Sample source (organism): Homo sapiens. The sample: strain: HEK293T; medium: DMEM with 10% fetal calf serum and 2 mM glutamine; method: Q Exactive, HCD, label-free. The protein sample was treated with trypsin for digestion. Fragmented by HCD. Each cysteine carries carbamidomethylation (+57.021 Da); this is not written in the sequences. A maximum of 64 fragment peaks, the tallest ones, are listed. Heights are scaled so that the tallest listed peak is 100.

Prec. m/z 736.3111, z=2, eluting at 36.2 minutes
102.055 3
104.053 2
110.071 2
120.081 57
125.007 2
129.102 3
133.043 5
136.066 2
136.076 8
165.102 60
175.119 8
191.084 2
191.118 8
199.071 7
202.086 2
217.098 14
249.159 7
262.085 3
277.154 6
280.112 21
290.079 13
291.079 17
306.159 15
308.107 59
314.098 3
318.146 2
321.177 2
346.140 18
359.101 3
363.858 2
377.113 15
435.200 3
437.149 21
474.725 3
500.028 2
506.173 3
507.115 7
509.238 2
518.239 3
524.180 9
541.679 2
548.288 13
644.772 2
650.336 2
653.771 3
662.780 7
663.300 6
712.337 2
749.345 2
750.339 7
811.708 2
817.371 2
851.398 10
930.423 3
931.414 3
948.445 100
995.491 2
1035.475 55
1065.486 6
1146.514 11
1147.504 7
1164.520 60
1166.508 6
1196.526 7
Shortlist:
  FCESPTSDLEMR: secure
Mods: only the fixed ones
Chemical formula: C60H94N16O23S2
Monoisotopic mass: 1470.6119 Da
Precursor mass error: -2.9 ppm
Explained intensity: 71%
Organism: Homo sapiens
Measured neutral mass: 1470.608 Da
Labelled peaks:
ion	m/z
y8	948.445
y10	1164.520
b2	308.107
immonium F	120.081
y9	1035.475
a2	280.112
b3	437.149
y2	306.159
internal CES	377.113
internal CE	290.079
y4	548.288
y10-H2O	1146.514
y7	851.398
b4	524.180
y1	175.119
y10-NH3	1147.504
y6	750.339
y11++	662.780
immonium C(cam)	133.043
immonium E	102.055
internal CE-CO	262.085
y8++	474.725
internal CES-H2O	359.101
b4-H2O	506.173
y3	435.200
y8-H2O	930.423
y8-NH3	931.414
y11-H2O++	653.771
y9++	518.239
y9-H2O++	509.238
immonium M	104.053